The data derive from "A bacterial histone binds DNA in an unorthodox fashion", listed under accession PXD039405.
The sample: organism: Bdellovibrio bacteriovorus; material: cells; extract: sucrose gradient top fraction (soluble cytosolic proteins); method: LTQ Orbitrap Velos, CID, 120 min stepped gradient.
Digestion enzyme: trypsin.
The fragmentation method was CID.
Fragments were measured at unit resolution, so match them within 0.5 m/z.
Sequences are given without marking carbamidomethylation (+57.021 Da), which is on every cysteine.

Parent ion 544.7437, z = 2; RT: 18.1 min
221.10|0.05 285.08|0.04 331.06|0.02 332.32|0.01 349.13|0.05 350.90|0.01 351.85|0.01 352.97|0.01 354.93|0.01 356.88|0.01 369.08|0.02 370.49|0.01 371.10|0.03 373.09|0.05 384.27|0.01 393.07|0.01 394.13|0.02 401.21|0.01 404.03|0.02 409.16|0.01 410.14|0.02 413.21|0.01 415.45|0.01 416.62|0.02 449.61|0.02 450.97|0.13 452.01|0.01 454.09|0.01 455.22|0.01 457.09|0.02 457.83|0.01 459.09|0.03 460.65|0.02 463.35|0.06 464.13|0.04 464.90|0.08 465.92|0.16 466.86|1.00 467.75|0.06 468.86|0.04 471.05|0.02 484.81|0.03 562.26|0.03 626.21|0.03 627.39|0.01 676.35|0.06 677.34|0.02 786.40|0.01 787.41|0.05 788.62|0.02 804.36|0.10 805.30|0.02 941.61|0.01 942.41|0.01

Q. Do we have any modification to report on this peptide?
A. Yes, list oxidation on M1.

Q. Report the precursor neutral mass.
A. 1087.473 Da, the result of (m/z minus 1.00728) times 2.

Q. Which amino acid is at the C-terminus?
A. K (lysine).

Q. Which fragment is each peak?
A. 349.13 y3 +SDK; 562.26 y5 +VN; 676.35 y6 +N; 804.36 y7 +Q; 285.08 b2 +M[Oxidation]H; 626.21 b5 +QNV; 787.41 y7-NH3; 627.39 b5 13C; 677.34 y6 13C; 805.30 y7 13C

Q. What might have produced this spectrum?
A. M[Oxidation]HQNVNSDK
Reliability: firm

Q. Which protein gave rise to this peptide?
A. Pyruvate, phosphate dikinase (B9G79_12955, A0A1Z3NAB0, Bdellovibrio bacteriovorus), residues 1 to 9.